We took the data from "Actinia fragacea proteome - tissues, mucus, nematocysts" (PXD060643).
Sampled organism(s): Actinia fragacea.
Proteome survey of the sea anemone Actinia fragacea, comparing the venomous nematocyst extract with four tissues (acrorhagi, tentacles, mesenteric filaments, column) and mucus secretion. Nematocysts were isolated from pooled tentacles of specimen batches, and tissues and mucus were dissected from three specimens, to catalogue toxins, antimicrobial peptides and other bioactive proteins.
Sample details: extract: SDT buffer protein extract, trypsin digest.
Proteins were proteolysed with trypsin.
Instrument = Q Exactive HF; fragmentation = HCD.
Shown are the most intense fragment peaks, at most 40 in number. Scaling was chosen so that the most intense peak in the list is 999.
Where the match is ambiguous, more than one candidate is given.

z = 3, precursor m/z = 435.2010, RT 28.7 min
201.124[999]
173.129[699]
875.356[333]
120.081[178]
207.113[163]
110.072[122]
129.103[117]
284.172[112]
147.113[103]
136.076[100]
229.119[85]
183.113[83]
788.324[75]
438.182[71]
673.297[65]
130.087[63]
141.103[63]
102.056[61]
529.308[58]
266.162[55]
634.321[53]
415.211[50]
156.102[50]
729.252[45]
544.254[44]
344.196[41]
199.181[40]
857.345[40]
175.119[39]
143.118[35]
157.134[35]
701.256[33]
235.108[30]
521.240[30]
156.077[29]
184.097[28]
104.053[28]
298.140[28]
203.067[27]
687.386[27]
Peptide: DLSLSDEEMHK [very high, 99%]
Molecular formula: C53H86N14O22S
Precursor mass error: +3.8 ppm
Explained intensity: 57%
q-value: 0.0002
Neutral mass: 1302.581 Da
Order taken from the database: D1-L2, S3-L4
Peak annotations: y1 = 147.113 | y2 = 284.172 | y3 = 415.211 | y4 = 544.254 | y5 = 673.297 | y6 = 788.324 | y7 = 875.356 | y7²⁺ = 438.182 | b2 = 229.119 | y1-H2O = 129.103 | y1-NH3 = 130.087 | y2-H2O = 266.162 | y7-H2O = 857.345 | b3-H2O = 298.140 | a2 = 201.124 | int. SD = 203.067 | immonium E = 102.056 | immonium M = 104.053 | immonium H = 110.072